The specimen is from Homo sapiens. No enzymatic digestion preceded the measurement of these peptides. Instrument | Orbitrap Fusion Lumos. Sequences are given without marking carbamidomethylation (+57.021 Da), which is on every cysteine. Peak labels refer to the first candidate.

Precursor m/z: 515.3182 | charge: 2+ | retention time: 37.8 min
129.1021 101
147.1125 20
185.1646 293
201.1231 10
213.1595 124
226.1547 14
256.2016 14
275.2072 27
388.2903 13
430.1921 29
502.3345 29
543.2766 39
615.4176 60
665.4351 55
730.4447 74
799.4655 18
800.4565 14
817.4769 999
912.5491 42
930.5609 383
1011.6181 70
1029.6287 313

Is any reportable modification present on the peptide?
None.

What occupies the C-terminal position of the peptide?
K (lysine).

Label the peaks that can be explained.
147.1125 y1 +K; 275.2072 y2 +K; 388.2903 y3 +L; 502.3345 y4 +N; 615.4176 y5 +I; 730.4447 y6 +D; 817.4769 y7 +S; 930.5609 y8 +L; 213.1595 b2 +VL; 129.1021 y1-18; 799.4655 y7-18; 800.4565 y7-17; 912.5491 y8-18; 185.1646 a2; 1029.6287 prec; 201.1231 internal LS; 430.1921 internal SDIN

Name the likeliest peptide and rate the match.
VLSDINLKK
Conf.: 0.99

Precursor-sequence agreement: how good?
With a calculated m/z of 515.3188, the error comes to -1.1 ppm.

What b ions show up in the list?
b2.

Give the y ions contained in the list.
y1, y2, y3, y4, y5, y6, y7 and y8.